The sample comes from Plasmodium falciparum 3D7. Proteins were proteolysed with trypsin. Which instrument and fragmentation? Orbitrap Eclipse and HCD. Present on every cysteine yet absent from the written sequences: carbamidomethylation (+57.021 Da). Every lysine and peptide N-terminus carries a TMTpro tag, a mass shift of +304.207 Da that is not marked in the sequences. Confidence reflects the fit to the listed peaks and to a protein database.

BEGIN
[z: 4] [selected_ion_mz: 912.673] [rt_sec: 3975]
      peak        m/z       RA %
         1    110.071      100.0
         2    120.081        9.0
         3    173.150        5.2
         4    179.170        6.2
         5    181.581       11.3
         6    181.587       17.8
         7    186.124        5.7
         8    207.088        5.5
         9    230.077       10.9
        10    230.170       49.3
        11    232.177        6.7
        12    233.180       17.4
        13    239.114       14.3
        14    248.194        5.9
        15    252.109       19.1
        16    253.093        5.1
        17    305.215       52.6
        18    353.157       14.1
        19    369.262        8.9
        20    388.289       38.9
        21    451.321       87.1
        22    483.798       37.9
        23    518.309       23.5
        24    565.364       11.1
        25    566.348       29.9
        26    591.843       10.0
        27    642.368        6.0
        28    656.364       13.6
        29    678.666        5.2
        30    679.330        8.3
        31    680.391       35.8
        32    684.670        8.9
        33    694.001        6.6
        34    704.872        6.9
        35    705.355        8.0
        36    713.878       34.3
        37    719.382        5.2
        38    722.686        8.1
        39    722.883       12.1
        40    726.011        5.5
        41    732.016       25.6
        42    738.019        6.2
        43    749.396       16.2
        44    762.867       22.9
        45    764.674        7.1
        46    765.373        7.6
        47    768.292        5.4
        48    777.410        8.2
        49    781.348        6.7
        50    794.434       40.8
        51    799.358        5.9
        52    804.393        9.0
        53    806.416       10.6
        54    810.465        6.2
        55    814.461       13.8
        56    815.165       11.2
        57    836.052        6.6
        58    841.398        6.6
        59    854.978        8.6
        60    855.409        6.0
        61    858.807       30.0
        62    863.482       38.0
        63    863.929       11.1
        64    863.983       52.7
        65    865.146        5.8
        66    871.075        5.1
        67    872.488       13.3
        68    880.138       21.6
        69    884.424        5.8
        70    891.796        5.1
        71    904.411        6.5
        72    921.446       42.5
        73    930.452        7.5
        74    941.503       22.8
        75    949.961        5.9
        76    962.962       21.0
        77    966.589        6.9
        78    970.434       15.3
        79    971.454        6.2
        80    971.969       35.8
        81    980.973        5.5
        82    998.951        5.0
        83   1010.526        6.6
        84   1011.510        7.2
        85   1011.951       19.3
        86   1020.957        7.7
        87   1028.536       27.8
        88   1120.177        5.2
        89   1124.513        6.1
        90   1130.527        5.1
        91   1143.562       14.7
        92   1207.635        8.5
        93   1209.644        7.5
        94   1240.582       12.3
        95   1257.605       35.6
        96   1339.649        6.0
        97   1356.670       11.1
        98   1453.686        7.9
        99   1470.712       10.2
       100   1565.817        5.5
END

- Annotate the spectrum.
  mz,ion
451.321,y1
566.348,y2
680.391,y3
794.434,y4
941.503,y5
1028.536,y6
1143.562,y7
1257.605,y8
1356.670,y9
1470.712,y10
804.393,y11^2
369.262,b1^2
966.589,b3
483.798,b3^2
705.355,b6^2
762.867,b7^2
855.409,b9^2
970.434,b11^2
1020.957,b12^2
764.674,b14^3
777.410,y4-NH3
1010.526,y6-H2O
1011.510,y6-NH3
1240.582,y8-NH3
1339.649,y9-NH3
1453.686,y10-NH3
518.309,b4-H3PO4^2
591.843,b5-H3PO4^2
656.364,b6-H3PO4^2
713.878,b7-H3PO4^2
749.396,b8-H3PO4^2
806.416,b9-H3PO4^2
863.929,b10-H3PO4^2
904.411,b10-NH3^2
921.446,b11-H3PO4^2
971.969,b12-H3PO4^2
1011.951,b12-H2O^2
230.077,int(ND)
239.114,int(TH)
252.109,int(HN)
353.157,int(THN)
110.071,imm H
120.081,imm F
305.215,tag ion

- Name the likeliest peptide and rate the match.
  KNDS[Phospho]FEDANDDTHNVNDSFNNDK
Match confidence: 99%

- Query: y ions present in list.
  y1, y2, y3, y4, y5, y6, y7, y8, y9, y10 and y11.